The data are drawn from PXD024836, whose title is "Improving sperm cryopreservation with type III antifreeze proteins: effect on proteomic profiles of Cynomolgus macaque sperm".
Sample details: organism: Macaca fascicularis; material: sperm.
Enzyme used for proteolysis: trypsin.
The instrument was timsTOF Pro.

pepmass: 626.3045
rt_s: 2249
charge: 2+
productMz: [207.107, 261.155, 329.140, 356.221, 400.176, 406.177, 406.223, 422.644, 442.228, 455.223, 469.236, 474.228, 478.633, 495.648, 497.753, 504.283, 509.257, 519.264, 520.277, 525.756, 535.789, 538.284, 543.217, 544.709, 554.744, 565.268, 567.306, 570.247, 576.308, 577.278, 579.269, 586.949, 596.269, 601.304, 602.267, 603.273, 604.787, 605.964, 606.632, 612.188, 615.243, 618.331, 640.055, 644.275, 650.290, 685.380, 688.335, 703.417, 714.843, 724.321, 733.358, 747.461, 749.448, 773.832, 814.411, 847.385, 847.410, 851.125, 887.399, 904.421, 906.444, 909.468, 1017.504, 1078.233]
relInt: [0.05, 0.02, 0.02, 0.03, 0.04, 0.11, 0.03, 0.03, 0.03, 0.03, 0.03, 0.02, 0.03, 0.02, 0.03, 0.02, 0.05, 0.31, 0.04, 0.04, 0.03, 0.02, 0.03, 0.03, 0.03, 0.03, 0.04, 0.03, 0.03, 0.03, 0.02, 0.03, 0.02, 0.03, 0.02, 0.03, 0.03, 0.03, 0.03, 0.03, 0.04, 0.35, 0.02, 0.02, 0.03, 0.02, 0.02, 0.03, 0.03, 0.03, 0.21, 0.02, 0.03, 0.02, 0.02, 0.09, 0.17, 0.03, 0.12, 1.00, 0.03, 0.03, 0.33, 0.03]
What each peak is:
mz,ion
406.18,y3
618.33,y5
847.41,y7
904.42,y8
1017.50,y9
509.26,y9^2
519.26,b5
733.36,b7
601.30,y5-NH3
887.40,y8-NH3
442.23,internal NDVL
Peptide: SFIGNDVLC[+57.0215]AR (confidence 99%)
Mods: carbamidomethylation on C9
Mass error: -10.6 ppm
Backbone bonds with an ion: 7 of 10
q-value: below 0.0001
Residues the ladder does not order: S1-F2, C9-R11